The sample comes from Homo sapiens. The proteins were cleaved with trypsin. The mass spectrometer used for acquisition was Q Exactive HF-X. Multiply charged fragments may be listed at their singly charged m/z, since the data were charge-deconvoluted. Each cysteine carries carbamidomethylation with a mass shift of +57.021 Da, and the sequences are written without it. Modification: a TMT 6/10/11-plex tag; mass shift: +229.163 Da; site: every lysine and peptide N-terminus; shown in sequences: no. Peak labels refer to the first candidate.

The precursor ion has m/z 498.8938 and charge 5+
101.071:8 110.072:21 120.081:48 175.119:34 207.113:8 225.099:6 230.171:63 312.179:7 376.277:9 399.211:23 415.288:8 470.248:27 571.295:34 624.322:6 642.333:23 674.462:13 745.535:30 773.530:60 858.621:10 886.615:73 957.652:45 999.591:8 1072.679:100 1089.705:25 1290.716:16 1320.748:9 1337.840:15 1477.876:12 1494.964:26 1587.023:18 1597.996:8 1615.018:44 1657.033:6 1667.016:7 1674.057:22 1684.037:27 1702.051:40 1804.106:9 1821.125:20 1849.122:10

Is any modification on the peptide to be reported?
No.

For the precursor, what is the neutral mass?
It is 2489.433 Da, since (m/z − 1.00728) × 5 gives that value.

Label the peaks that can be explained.
175.119 = y1 +R, 312.179 = y2 +H, 399.211 = y3 +S, 470.248 = y4 +A, 571.295 = y5 +T, 642.333 = y6 +A, 1290.716 = y10, 674.462 = b2 +KS, 773.530 = b3 +V, 886.615 = b4 +L, 957.652 = b5 +A, 1072.679 = b6 +D, 1615.018 = b9 +QGK, 1702.051 = b10 +S, 1849.122 = b11 +F, 624.322 = y6-H2O, 1597.996 = b9-NH3, 1684.037 = b10-H2O, 745.535 = a3, 858.621 = a4, 1587.023 = a9, 1674.057 = a10, 1821.125 = a11, 225.099 = internal SH, 415.288 = internal GK, 101.071 = imm(Q), 110.072 = imm(H), 120.081 = imm(F), 230.171 = cleaved tag

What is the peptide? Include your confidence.
KSVLADQGKSFATASHR
Est. probability: 99%
Could also be: none found